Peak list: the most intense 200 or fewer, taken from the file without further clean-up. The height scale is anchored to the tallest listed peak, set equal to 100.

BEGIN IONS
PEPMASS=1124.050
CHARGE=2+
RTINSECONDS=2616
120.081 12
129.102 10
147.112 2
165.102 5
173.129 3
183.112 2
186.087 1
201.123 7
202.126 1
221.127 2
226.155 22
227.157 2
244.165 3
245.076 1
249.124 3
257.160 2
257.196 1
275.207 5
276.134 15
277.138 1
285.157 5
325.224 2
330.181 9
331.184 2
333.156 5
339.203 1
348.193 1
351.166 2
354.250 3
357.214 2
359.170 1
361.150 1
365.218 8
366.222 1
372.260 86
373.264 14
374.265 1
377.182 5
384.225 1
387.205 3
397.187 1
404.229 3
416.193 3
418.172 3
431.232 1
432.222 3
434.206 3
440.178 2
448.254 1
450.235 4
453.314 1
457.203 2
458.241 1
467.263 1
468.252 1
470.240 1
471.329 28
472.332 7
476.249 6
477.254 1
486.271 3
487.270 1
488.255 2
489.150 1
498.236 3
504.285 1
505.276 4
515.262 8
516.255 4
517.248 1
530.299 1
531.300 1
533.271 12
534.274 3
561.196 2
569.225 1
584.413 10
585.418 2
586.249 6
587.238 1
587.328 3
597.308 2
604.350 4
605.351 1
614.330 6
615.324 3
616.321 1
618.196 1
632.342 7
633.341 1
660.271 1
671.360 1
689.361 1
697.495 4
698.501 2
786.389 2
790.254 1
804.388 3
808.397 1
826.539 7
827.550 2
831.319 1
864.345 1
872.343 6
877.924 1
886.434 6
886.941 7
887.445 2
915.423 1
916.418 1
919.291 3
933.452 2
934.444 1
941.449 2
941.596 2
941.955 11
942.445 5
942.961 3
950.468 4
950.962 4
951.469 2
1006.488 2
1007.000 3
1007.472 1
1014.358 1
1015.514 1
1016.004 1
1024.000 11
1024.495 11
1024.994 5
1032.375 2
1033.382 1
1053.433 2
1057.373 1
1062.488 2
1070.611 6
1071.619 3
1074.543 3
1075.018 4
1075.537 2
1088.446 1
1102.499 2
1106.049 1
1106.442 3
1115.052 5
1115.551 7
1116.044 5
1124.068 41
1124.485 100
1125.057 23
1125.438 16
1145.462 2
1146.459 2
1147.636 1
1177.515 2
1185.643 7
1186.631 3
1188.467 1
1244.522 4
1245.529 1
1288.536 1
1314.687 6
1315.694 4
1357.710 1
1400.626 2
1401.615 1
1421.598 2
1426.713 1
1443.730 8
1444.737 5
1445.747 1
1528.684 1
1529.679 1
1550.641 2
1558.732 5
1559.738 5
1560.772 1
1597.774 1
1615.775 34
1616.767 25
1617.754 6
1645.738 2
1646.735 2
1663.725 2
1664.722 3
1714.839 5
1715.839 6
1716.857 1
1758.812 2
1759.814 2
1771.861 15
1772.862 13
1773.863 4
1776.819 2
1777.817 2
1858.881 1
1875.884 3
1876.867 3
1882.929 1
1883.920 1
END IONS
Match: VTFQGVGDEEDEDEIIVPKK
Conf.: very high, 99%
Elemental formula: C98H155N23O37; Calculated monoisotopic mass: 2246.0954 Da; Matched intensity: 63%; Cleavages seen: 17 of 19; From protein: CD2 antigen cytoplasmic tail-binding protein 2 (CD2BP2, O95400); Position in protein: 6-25; Protein's organism: Homo sapiens; Precursor neutral mass: 2246.085 Da; Residues whose order the peaks leave open: V1-T2, E12-D13
Marked peaks:
imm. F	120.081
y1-H2O	129.102
y1	147.112
a2	173.129
b2-H2O	183.112
internal QG	186.087
b2	201.123
b2 isotope	202.126
internal TF-CO	221.127
internal PK	226.155
internal PK isotope	227.157
internal DE	245.076
internal TF	249.124
y2-H2O	257.196
y2	275.207
internal FQ	276.134
internal FQ isotope	277.138
internal QGV	285.157
internal VPK	325.224
b3-H2O	330.181
b3-H2O isotope	331.184
internal FQG	333.156
b3	348.193
y3-H2O	354.250
internal TFQ-H2O	359.170
y3	372.260
y3 isotope	373.264
y3 2nd isotope	374.265
internal TFQ	377.182
internal FQGV	432.222
internal TFQG	434.206
a4	448.254
b4-H2O	458.241
y4	471.329
y4 isotope	472.332
b4	476.249
b4 isotope	477.254
internal DEED	489.150
a5	505.276
b5-H2O	515.262
b5-NH3	516.255
b5	533.271
b5 isotope	534.274
y5	584.413
y5 isotope	585.418
a6	604.350
a6 isotope	605.351
b6-H2O	614.330
b6-NH3	615.324
b6	632.342
b6 isotope	633.341
b7-H2O	671.360
b7	689.361
y6	697.495
y6 isotope	698.501
b8-H2O	786.389
b8	804.388
y14++	808.397
y7	826.539
y7 isotope	827.550
y16-NH3++	877.924
y16++	886.434
y16++ isotope	886.941
y16++ 2nd isotope	887.445
b9-H2O	915.423
y17-H2O++	941.449
y17-NH3++	941.955
y17++	950.468
y17++ isotope	950.962
y17++ 2nd isotope	951.469
y18++	1024.000
y18++ isotope	1024.495
y18++ 2nd isotope	1024.994
b10	1062.488
y9	1070.611
y9 isotope	1071.619
precursor-H2O++	1115.052
precursor-H2O++ isotope	1115.551
precursor-H2O++ 2nd isotope	1116.044
b11	1177.515
y10	1185.643
b12-H2O	1288.536
y11	1314.687
y11 isotope	1315.694
y12-NH3	1426.713
y12	1443.730
y12 isotope	1444.737
y12 2nd isotope	1445.747
y13	1558.732
y13 isotope	1559.738
y14-H2O	1597.774
y14	1615.775
y14 isotope	1616.767
b15	1663.725
b15 isotope	1664.722
y15	1714.839
y15 isotope	1715.839
y16	1771.861
y16 isotope	1772.862
y16 2nd isotope	1773.863

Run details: In terms of species, the sample is from Homo sapiens. The digest was prepared with trypsin. Which fragmentation method? HCD.